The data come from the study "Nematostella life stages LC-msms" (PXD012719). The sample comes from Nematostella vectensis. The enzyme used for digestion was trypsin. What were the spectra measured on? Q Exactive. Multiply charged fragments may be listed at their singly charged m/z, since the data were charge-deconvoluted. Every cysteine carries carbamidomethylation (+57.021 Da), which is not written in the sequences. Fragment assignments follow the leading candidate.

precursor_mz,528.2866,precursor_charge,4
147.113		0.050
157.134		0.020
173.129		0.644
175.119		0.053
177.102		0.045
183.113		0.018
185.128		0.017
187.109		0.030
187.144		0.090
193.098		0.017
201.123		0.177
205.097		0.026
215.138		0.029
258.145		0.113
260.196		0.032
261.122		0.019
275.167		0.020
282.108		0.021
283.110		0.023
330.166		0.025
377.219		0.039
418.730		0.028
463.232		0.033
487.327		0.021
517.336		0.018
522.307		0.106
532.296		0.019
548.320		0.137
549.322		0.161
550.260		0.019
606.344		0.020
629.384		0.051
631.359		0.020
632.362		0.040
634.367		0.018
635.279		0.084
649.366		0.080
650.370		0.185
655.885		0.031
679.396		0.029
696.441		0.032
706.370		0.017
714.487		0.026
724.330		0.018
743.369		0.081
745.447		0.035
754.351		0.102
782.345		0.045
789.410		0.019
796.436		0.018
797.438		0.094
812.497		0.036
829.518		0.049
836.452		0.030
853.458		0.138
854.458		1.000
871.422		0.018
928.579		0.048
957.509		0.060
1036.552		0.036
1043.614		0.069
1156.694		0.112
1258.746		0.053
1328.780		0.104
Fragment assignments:
m/z 147.113: y1
m/z 260.196: y2
m/z 187.144: y3++
m/z 487.327: y4
m/z 714.487: y6
m/z 829.518: y7
m/z 928.579: y8
m/z 1043.614: y9
m/z 522.307: y9++
m/z 1156.694: y10
m/z 629.384: y11++
m/z 1328.780: y12
m/z 261.122: b5++
m/z 635.279: b7
m/z 782.345: b8
m/z 812.497: y7-NH3
m/z 655.885: y12-H2O++
m/z 754.351: b15-NH3++
m/z 330.166: internal-TLD
Shortlist:
#1 GDKGYGGFATLDVDKVNLIK [secure]
Mods: none | Protein match: JmjC domain-containing protein (NEMVEDRAFT_v1g244906, A7SFI3) | Species: Nematostella vectensis